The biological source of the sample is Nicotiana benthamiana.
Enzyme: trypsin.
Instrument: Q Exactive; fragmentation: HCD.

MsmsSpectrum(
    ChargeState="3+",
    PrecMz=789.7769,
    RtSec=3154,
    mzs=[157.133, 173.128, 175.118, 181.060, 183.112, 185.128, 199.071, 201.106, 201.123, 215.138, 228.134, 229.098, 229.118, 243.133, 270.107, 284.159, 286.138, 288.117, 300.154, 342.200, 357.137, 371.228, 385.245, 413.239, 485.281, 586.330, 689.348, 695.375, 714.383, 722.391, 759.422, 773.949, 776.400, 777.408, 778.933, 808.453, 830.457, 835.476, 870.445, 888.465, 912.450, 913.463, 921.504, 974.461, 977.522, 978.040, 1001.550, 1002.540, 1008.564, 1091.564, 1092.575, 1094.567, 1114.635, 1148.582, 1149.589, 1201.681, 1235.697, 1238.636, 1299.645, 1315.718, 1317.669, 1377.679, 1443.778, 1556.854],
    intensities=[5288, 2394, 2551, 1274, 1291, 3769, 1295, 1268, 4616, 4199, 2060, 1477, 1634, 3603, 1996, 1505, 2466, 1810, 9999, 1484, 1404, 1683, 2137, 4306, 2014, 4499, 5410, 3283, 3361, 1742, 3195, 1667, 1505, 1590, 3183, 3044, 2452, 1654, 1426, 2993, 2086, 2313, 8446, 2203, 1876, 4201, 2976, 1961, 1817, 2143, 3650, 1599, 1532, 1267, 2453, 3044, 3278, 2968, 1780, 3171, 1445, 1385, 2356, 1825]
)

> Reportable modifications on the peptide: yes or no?
No, none.

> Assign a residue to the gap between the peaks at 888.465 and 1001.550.
Gap 113.085: leucine or isoleucine (L/I), residue mass 113.084.

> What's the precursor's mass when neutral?
Evaluating 3 × (m/z − 1.00728) gives 2366.309 Da.

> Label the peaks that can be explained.
157.133 is a2, 175.118 is y1, 185.128 is b2, 286.138 is LGD internal, 300.154 is b3, 342.200 is IDI internal, 385.245 is a4, 413.239 is b4, 722.391 is y12++, 759.422 is y6, 778.933 is y13++, 835.476 is y14++, 888.465 is y7, 921.504 is y16++, 978.040 is y17++, 1001.550 is y8, 1114.635 is y9, 1201.681 is y10, 1315.718 is y11, 1443.778 is y12, 1556.854 is y13

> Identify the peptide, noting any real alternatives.
AIDILGDILQNSLLEEDKIVR, probability 99%